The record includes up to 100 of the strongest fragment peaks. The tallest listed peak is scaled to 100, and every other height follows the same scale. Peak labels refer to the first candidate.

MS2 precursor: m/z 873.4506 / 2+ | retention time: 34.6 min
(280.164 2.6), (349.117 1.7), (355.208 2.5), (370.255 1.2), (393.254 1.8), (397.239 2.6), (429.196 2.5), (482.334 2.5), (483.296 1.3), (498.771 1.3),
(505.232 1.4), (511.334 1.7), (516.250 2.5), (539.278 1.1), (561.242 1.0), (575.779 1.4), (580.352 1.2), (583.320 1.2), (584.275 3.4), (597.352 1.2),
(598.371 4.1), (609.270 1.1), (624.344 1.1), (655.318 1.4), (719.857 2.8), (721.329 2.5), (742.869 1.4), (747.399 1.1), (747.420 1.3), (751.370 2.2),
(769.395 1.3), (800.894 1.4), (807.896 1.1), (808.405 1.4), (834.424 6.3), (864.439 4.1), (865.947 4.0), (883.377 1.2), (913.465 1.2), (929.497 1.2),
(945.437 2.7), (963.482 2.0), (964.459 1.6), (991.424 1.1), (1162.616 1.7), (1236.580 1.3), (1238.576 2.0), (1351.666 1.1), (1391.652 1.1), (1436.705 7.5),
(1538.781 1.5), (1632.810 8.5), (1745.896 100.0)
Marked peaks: y3 355.208 | y5 584.275 | y6 721.329 | y7 834.424 | y8 963.482 | y10 1236.580 | y12 1436.705 | y14 1632.810 | b4 397.239 | b6 597.352 | b10 1162.616 | y8-H2O 945.437 | y14-H2O 2+ 807.896 | y14-NH3 2+ 808.405 | precursor-H2O 2+ 864.439 | precursor 1745.896
Suggested sequence: LPVSLSWELHNDHAK
Chance of being right: 0.99
Precursor mass error: -1.7 ppm | Intensity explained: 71% | Backbone bonds with an ion: 10 of 14 | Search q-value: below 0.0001 | Precursor neutral mass: 1744.887 Da | Stretches of unproven order: P2-V3, N11-D12, H13-K15

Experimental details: Source organism: Caulobacter vibrioides NA1000. Sample conditions: strain: NA1000; material: whole cells. The peptides result from digestion with trypsin. Run on timsTOF Pro.